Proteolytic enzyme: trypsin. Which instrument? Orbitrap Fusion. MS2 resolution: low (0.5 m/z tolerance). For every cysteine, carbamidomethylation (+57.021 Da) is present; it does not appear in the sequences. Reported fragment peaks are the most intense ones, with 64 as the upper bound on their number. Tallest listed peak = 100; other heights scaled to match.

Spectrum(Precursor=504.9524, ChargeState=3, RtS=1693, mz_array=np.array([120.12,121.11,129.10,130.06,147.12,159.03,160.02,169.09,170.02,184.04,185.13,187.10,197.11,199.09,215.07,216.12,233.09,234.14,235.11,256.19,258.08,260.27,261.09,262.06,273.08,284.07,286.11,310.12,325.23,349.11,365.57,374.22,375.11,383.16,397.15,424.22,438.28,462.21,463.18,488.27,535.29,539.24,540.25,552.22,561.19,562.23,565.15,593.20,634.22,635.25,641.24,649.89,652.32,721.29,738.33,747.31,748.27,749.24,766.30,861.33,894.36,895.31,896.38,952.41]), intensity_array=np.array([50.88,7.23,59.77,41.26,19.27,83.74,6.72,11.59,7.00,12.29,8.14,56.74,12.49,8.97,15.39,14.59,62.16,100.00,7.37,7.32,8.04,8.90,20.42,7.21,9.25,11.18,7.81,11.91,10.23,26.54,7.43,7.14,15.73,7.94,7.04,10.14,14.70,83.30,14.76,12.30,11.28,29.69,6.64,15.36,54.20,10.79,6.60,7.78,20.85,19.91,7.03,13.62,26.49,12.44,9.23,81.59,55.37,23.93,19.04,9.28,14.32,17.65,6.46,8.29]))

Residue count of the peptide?
It contains 13 residues.

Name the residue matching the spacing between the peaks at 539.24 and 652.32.
The match is leucine or isoleucine (L/I): gap 113.08, residue mass 113.08.

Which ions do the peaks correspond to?
mz,ion
147.12,y1
234.14,y2
349.11,y3
462.21,y4
561.19,y5
747.31,y6
374.22,y6^2
861.33,y7
649.89,y11^2
215.07,b2
539.24,b5
652.32,b6
766.30,b7
952.41,b8
129.10,y1-H2O
197.11,b2-H2O
187.10,a2
159.03,imm. W
463.18,y4 iso1
540.25,b5 iso1
562.23,y5 iso1

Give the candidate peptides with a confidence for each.
* DVKPVLNWVLDSK 99%

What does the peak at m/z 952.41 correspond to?
m/z 952.41 = b8; the first 8 residues (DVKPVLNW), charge 1+.